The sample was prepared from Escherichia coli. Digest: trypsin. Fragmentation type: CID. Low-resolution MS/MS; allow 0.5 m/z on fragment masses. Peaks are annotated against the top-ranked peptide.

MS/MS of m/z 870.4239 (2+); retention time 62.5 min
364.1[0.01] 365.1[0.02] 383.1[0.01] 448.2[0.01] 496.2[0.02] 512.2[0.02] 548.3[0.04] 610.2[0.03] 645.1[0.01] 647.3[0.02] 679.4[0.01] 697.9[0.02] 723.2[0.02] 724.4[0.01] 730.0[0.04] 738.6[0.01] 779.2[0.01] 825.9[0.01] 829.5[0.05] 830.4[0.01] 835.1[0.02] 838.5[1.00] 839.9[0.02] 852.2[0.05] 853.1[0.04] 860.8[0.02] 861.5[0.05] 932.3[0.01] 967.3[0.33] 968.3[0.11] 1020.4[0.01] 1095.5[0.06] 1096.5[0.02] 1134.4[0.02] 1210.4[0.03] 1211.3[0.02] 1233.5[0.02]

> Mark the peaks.
383.1 -> b4, 496.2 -> y4, 512.2 -> b5-H2O, 548.3 -> y9^2+, 610.2 -> y5, 723.2 -> y6, 724.4 -> y6 iso1, 730.0 -> y12^2+, 861.5 -> precursor-H2O^2+, 967.3 -> y8, 968.3 -> y8 iso1, 1095.5 -> y9, 1096.5 -> y9 iso1, 1210.4 -> y10, 1211.3 -> y10 iso1

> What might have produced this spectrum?
1. (pyro)-QAVTM(ox)DKPFLNAYSR (secure)

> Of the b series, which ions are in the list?
b4.